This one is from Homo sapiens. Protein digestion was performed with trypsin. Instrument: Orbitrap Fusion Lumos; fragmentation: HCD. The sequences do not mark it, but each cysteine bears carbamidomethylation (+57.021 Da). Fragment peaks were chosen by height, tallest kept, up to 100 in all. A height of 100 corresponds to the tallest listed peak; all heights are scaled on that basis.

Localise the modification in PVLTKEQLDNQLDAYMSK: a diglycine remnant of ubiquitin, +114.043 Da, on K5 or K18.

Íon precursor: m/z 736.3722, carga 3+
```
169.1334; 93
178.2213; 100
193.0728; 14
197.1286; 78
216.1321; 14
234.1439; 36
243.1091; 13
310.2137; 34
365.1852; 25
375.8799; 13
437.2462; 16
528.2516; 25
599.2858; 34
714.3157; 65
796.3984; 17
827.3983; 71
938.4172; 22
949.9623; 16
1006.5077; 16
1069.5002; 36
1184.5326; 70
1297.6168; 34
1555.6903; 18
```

Compatible with y6 at 714.3157, y7 at 827.3983 and y10 at 1184.5326: K5. Not compatible: K18. The peptide is PVLTK(+114.04)EQLDNQLDAYMSK, with the modification on K5.

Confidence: near certain
Interpreted peaks:
234.1439	y2
365.1852	y3
528.2516	y4
599.2858	y5
714.3157	y6
827.3983	y7
1069.5002	y9
1184.5326	y10
1297.6168	y11
197.1286	b2
310.2137	b3
216.1321	y2-H2O
938.4172	y8-NH3
796.3984	b13-NH3²⁺
169.1334	a2
243.1091	internal NQ